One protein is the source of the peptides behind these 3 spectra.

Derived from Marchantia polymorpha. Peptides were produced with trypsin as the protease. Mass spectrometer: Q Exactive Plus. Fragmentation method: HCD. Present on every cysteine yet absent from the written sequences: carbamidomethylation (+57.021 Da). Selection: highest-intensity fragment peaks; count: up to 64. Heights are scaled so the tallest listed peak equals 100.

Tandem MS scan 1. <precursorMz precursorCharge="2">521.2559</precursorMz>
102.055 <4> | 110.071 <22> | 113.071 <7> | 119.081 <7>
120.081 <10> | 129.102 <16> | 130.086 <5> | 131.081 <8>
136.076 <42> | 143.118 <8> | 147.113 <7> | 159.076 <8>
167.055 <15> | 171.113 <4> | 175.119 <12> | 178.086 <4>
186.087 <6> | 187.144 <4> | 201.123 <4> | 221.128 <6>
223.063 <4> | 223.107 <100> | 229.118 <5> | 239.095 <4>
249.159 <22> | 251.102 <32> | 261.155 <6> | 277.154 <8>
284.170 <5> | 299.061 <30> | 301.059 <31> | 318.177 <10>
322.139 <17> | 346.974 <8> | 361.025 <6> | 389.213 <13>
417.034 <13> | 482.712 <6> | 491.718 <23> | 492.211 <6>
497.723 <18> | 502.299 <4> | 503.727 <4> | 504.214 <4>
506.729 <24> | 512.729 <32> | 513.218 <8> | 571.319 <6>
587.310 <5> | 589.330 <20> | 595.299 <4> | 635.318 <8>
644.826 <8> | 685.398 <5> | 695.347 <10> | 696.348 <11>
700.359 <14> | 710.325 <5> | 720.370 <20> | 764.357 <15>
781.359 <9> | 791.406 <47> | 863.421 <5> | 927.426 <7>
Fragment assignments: 147.113 (y1), 261.155 (y2), 318.177 (y3), 389.213 (y4), 502.299 (y5), 589.330 (y6), 720.370 (y7), 791.406 (y8), 251.102 (b2), 322.139 (b3), 781.359 (b8), 129.102 (y1-H2O), 130.086 (y1-NH3), 571.319 (y6-H2O), 223.107 (a2), 201.123 (internal SL), 136.076 (imm(Y))
Putative peptide: SYAMSLAGNK - 0.99

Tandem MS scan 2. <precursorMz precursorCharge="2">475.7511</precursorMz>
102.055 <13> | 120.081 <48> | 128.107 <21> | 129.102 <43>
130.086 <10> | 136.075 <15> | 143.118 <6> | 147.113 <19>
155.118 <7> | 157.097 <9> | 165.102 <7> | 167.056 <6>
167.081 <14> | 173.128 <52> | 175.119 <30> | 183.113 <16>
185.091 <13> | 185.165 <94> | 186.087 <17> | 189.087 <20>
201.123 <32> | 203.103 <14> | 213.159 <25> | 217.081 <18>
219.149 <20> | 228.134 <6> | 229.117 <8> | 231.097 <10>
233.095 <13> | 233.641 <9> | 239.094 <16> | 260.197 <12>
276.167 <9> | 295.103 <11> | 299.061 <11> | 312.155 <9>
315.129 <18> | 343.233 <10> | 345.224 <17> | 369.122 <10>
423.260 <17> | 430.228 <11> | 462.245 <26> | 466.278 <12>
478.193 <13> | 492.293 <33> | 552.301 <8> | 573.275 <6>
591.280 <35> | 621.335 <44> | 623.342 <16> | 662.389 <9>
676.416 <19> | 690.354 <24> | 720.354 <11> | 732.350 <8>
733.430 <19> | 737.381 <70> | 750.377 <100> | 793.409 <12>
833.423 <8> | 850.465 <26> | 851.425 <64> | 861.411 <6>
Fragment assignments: 175.119 (y1), 345.224 (y3), 492.293 (y4), 621.335 (y5), 750.377 (y6), 851.425 (y7), 201.123 (b2), 183.113 (b2-H2O), 312.155 (b3-H2O), 173.128 (a2), 102.055 (imm(E)), 120.081 (imm(F))
Putative peptide: VTEEFGIR - 0.99
Looks chimeric with: VLNAEYLK [z=2] - 147.113 (y1), 213.159 (b2), 260.197 (y2), 423.260 (y3), 552.301 (y4), 623.342 (y5), 737.381 (y6), 850.465 (y7)

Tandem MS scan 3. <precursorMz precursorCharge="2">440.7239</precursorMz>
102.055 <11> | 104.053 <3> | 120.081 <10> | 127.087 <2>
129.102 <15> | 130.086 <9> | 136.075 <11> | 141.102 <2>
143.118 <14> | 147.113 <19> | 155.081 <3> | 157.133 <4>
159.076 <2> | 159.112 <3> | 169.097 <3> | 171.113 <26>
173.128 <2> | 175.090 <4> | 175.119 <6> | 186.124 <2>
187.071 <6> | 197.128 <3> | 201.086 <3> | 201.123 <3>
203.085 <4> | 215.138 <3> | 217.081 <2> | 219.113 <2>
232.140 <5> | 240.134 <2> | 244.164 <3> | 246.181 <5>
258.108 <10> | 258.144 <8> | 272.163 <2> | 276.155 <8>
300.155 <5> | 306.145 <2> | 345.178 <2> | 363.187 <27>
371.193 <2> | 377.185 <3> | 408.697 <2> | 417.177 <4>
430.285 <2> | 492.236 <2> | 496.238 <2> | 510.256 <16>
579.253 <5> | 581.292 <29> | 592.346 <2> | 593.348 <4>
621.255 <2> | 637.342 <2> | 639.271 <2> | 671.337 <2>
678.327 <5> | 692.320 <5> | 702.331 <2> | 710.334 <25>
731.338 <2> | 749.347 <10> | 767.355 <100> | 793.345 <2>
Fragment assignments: 147.113 (y1), 276.155 (y2), 363.187 (y3), 510.256 (y4), 581.292 (y5), 710.334 (y6), 767.355 (y7), 171.113 (b2), 300.155 (b3), 371.193 (b4), 129.102 (y1-H2O), 130.086 (y1-NH3), 258.144 (y2-H2O), 345.178 (y3-H2O), 692.320 (y6-H2O), 749.347 (y7-H2O), 143.118 (a2), 272.163 (a3), 159.076 (internal GE-CO), 187.071 (internal GE), 201.086 (internal EA), 217.081 (internal SE), 219.113 (internal AF), 258.108 (internal GEA), 306.145 (internal AFS), 102.055 (imm(E)), 120.081 (imm(F))
Putative peptide: LGEAFSEK - 0.99

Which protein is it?
Acyl-coenzyme A oxidase (AXG93_1154s1820, A0A176WTU5).

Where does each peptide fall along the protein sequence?
VTEEFGIR (178-185), SYAMSLAGNK (394-403), LGEAFSEK (571-578).

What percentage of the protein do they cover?
26 of 678 residues, which is 4%.